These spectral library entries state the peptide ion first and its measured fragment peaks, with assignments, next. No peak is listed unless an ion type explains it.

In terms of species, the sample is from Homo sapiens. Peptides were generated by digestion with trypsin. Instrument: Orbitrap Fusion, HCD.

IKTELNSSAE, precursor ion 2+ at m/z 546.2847
130.050 : 23 (y1-H2O)
131.081 : 6 (int. SA-CO)
148.061 : 100 (y1)
159.076 : 6 (int. SA)
201.087 : 9 (y2-H2O)
202.082 : 6 (int. NS)
219.097 : 51 (y2)
228.135 : 4 (int. LN)
231.097 : 8 (int. TE)
242.186 : 9 (b2)
306.128 : 6 (y3)
341.692 : 4 (b6-NH3++)
344.182 : 5 (int. TEL)
458.225 : 5 (int. TELN)
472.276 : 6 (b4)
585.362 : 7 (b5)
699.403 : 5 (b6)
768.423 : 4 (b7-H2O)
769.416 : 4 (b7-NH3)
786.434 : 5 (b7)
855.455 : 13 (b8-H2O)
873.465 : 10 (b8)
926.496 : 6 (b9-H2O)
944.500 : 8 (b9)
978.470 : 6 (y9)
P(correct): 99%

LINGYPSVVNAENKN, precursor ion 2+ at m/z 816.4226
136.076 : 40 (imm Y)
199.180 : 67 (a2)
227.175 : 18 (b2)
335.135 : 19 (int. NGY)
375.199 : 16 (y3)
536.276 : 12 (y10++)
672.294 : 10 (y6-NH3)
689.318 : 14 (y6)
788.391 : 14 (y7)
887.473 : 53 (y8)
974.506 : 100 (y9)
1071.540 : 77 (y10)
1072.553 : 77 (y10 isotope)
P(correct): 99%